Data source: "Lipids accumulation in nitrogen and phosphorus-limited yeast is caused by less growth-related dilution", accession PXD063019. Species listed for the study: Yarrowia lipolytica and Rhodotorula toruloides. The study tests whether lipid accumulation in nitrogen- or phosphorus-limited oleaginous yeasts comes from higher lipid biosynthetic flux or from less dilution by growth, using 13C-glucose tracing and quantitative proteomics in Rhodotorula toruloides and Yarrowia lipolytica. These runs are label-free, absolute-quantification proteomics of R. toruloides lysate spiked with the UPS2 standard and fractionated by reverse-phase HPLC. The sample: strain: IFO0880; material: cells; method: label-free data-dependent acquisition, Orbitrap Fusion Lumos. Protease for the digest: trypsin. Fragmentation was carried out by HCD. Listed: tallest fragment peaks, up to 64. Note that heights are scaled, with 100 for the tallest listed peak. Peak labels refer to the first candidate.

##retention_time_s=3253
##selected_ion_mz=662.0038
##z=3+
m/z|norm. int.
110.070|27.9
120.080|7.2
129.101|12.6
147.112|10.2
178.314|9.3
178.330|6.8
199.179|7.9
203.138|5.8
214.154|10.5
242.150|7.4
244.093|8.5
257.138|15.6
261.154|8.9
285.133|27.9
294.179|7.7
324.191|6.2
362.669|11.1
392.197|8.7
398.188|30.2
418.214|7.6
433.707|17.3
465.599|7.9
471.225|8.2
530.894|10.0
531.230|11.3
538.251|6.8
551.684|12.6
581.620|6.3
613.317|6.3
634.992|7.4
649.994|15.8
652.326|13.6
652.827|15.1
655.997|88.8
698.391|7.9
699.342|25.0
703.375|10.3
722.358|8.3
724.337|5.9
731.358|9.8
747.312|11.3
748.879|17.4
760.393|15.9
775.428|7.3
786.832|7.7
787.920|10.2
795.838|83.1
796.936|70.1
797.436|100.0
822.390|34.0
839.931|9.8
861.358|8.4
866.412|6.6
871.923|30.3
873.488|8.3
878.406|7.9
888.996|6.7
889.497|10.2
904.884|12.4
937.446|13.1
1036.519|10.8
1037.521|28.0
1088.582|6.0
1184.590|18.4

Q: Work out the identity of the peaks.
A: 147.112 y1 +K, 261.154 y2 +N, 392.197 y3 +M, 703.375 y6 +PTI, 760.393 y7 +G, 873.488 y8 +L, 1088.582 y10 +SQ, 613.317 y11++ +H, 699.342 y13++ +GD, 748.879 y14++ +V, 822.390 y15++ +M[Oxidation], 871.923 y16++ +V, 581.620 y16+++, 242.150 b2 +QL, 129.101 y1-H2O, 839.931 y16-CH4SO++, 324.191 b3-NH3, 471.225 b4-NH3, 878.406 b8-H2O, 731.358 b14-H2O++, 214.154 a2, 655.997 prec-H2O+++, 110.070 Imm-H

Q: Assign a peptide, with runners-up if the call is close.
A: QLVM[Oxidation]VGDHSQLGPTIMNK
Conf.: 0.99